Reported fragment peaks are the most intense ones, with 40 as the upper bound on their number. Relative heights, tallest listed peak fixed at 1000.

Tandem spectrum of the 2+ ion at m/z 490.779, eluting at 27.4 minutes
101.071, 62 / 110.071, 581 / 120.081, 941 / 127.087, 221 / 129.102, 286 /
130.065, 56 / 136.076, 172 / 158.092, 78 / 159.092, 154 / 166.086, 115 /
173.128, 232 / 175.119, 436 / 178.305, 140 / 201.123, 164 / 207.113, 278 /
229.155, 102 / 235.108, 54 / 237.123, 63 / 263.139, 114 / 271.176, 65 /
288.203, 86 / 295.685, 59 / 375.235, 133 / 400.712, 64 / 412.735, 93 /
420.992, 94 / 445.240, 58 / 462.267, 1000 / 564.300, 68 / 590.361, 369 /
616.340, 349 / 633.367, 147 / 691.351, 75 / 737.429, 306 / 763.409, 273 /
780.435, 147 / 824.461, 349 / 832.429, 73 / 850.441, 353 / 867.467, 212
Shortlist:
* LSFK(+43.01)SSLR (likely, 75%)
* (+43.01)-LSFKSSLR (unlikely, 10%)
Labelled peaks (top candidate): [(120.081, "immonium F"), (158.092, "y1-17"), (173.128, "a2"), (175.119, "y1"), (201.123, "b2"), (207.113, "int. SF-28"), (235.108, "int. SF"), (271.176, "y2-17"), (288.203, "y2"), (375.235, "y3"), (445.240, "y4-17"), (462.267, "y4"), (616.340, "y5-17"), (633.367, "y5"), (763.409, "y6-17"), (780.435, "y6"), (850.441, "y7-17"), (867.467, "y7")]

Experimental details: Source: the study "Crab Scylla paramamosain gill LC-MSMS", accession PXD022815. The sample derives from Scylla paramamosain. The proteins had been digested by trypsin. Spectra were acquired by HCD fragmentation; the instrument was Orbitrap Fusion Lumos.